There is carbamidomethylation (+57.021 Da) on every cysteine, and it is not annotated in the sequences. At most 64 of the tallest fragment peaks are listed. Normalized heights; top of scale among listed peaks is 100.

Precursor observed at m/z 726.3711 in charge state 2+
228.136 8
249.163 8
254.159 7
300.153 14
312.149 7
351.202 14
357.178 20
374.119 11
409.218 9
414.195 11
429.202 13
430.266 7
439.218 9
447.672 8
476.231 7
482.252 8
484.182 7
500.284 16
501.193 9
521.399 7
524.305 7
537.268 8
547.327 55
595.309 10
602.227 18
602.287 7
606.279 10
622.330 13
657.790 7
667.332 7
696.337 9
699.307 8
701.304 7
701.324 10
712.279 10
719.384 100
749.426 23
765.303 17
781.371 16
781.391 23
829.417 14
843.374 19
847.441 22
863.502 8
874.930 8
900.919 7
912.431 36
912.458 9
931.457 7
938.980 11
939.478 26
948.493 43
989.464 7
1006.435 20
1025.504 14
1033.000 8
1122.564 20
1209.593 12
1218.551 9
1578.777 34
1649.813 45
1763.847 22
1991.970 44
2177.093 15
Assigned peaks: 312.149 (b3-H2O), 439.218 (y3), 595.309 (y5), 781.391 (y6), 912.431 (y7), 1025.504 (y8), 1122.564 (y9), 1209.593 (y10)
Peptide call: EISPIMWGVYEK (prob. 90%)
Molecular formula: C68H102N14O19S | Theoretical neutral mass: 1450.7166 Da | Precursor error: +7.6 ppm | Order taken from the database: E1-I2, G8-V9, Y10-K12

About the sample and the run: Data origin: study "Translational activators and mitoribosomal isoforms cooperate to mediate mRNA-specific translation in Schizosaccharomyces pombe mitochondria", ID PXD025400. Organism: Schizosaccharomyces pombe 927. Anti-cMyc immunoprecipitation from mitochondria (Mg2+), short SDS-PAGE migration, Coomassie staining, in-gel trypsin digestion; nanoElute C18 Aurora column 100 min gradient, timsTOF Pro PASEF DDA, m/z 100-1700. The enzyme used for digestion was trypsin. Measurements were performed with timsTOF Pro as the instrument.